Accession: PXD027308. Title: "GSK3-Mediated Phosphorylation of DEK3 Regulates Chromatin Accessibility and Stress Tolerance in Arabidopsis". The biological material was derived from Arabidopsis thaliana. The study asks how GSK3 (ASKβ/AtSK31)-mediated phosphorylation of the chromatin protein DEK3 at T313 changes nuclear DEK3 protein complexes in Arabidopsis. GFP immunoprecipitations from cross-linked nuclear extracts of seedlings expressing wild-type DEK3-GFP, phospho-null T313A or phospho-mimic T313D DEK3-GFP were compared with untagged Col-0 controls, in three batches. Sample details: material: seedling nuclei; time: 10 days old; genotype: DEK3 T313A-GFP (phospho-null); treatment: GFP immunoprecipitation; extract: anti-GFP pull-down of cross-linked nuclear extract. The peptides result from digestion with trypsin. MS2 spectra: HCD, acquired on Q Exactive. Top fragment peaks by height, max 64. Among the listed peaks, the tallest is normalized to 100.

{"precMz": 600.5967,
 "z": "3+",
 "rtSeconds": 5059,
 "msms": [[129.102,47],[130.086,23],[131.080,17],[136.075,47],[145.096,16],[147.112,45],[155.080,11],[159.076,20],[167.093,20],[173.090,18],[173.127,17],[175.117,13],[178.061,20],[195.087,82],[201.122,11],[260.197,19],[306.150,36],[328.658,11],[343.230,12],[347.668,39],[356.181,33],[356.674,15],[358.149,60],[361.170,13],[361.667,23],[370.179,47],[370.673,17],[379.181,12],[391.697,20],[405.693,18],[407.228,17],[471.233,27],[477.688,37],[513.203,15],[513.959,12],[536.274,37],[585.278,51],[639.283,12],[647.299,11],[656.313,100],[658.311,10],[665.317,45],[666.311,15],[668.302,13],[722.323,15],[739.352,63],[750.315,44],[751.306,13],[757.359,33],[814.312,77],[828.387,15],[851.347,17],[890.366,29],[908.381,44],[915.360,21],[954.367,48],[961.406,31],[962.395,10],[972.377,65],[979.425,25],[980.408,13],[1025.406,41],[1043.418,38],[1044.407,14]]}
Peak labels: 129.102 [y1-H2O], 130.086 [y1-NH3], 131.080 [internal GT-CO], 136.075 [Y immonium], 145.096 [internal AT-CO], 147.112 [y1], 155.080 [internal AT-H2O], 159.076 [internal GT], 167.093 [a2], 173.090 [internal AT], 195.087 [b2], 260.197 [y2], 328.658 [b6++], 343.230 [y3-CH4SO], 358.149 [b3], 370.179 [b7-H2O++], 370.673 [b7-NH3++], 379.181 [b7++], 405.693 [b8-H2O++], 407.228 [y3], 471.233 [b4], 477.688 [y8-H2O++], 513.203 [y9-H2O++], 536.274 [y4], 585.278 [b5], 639.283 [b6-NH3], 647.299 [y5-H2O], 656.313 [b6], 665.317 [y5], 739.352 [b7-H2O], 750.315 [y6-CH4SO], 757.359 [b7], 814.312 [y6], 828.387 [b8], 908.381 [y8-CH4SO], 915.360 [y7], 954.367 [y8-H2O], 972.377 [y8], 979.425 [y9-CH4SO], 1025.406 [y9-H2O], 1043.418 [y9]
Interpretation: GHYLNATAGTC[+45.9877]EEM[+15.9949]IK (0.60); GHYLNATAGTC[+45.9877]EEM[+15.9949]LK (0.25)
I/L variants: identical fragment masses.
Measured neutral mass: 1798.768 Da